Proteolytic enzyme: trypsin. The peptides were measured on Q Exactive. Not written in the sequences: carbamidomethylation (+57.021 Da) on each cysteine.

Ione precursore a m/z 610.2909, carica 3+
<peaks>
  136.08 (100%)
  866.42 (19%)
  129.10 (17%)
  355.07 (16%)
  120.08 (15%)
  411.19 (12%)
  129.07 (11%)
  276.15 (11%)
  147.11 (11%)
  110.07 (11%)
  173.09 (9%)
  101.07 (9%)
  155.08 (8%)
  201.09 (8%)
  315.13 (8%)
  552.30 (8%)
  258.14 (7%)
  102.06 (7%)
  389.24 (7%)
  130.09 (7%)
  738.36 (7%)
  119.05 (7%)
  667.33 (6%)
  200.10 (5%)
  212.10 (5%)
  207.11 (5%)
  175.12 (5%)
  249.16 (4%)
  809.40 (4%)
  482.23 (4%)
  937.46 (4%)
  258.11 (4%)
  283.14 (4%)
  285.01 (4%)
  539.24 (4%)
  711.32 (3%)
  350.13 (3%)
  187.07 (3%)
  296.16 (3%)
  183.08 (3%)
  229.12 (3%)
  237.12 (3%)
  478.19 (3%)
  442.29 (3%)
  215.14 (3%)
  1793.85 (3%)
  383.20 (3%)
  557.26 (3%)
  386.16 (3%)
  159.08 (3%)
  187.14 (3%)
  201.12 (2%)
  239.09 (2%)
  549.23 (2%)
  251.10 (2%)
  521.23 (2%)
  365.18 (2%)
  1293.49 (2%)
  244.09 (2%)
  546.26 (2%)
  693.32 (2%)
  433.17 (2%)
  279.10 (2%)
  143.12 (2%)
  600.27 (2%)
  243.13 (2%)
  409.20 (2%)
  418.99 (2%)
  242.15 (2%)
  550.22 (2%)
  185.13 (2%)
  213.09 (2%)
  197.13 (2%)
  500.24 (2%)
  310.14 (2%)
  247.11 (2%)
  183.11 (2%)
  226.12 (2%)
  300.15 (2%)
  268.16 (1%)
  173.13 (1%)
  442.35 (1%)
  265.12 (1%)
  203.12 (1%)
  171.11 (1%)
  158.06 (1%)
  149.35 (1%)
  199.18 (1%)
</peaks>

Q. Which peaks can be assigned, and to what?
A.
  101.07 internal AG-28
  102.06 a1
  129.07 internal AG
  129.10 y1-18
  130.09 y1-17
  136.08 immonium Y
  147.11 y1
  159.08 internal DA-28
  173.09 a2
  183.08 b2-18
  185.13 internal AL
  187.07 internal DA
  200.10 internal AGA
  201.09 b2
  201.12 internal LD-28
  215.14 internal IE-28
  229.12 internal LD
  237.12 internal TY-28
  243.13 internal IE
  244.09 internal DAG
  247.11 internal TY-18
  251.10 internal DY-28
  258.11 internal AAD
  258.14 y2-18
  265.12 internal TY
  276.15 y2
  279.10 internal DY
  296.16 b3-18
  300.15 internal ALD
  315.13 internal DAGA
  350.13 internal ADY
  389.24 y3
  411.19 b4-18
  482.23 b5-18
  539.24 b6-18
  552.30 y4
  557.26 b6
  667.33 y5
  738.36 y6
  809.40 y7
  866.42 y8
  937.46 y9

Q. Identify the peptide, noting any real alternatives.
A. EALDAGATYAGAADYIEK
Match probability: 99%
Could also be: none in contention

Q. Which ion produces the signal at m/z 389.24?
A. The ion y3 gives the peak at m/z 389.24; it corresponds to the last 3 residues (IEK), charge 1+.

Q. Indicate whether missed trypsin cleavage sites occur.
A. There are none.

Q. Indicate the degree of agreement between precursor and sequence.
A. The calculated m/z comes out at 610.2915, for an error of -1.0 ppm.